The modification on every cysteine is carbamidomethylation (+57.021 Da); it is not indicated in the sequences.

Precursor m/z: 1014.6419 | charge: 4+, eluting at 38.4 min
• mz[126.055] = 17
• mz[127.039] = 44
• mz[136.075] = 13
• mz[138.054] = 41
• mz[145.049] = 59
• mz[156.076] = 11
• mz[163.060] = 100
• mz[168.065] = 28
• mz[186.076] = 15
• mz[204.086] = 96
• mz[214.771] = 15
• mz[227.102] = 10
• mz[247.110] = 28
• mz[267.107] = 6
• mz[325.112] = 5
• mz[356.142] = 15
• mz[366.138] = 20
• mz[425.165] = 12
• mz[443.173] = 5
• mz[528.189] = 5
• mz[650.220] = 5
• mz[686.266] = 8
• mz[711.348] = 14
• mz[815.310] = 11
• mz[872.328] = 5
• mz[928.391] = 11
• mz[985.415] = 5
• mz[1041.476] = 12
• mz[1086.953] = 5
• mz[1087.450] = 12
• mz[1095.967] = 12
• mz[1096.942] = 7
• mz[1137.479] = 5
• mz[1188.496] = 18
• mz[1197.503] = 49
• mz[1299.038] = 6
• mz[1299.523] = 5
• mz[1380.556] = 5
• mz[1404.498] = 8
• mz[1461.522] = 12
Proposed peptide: unassigned
Observed mass: 4054.538 Da

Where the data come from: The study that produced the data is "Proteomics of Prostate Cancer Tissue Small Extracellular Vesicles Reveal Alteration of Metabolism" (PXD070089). In terms of species, the sample is from Mus musculus. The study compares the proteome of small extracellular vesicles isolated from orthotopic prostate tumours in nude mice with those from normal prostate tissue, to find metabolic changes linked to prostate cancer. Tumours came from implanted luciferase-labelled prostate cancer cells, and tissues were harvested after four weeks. sEVs isolated by ultracentrifugation with an iodixanol cushion; urea lysis, reduction and alkylation, acetone precipitation, trypsin digestion, C18 desalting; label-free LC-MS/MS on a Q Exactive HF. Experimental condition: material: prostate tissue small extracellular vesicles; extract: ultracentrifugation with iodixanol density cushion. Digestion was done with trypsin. The peptide ions were fragmented by HCD; the mass spectrometer was Q Exactive HF.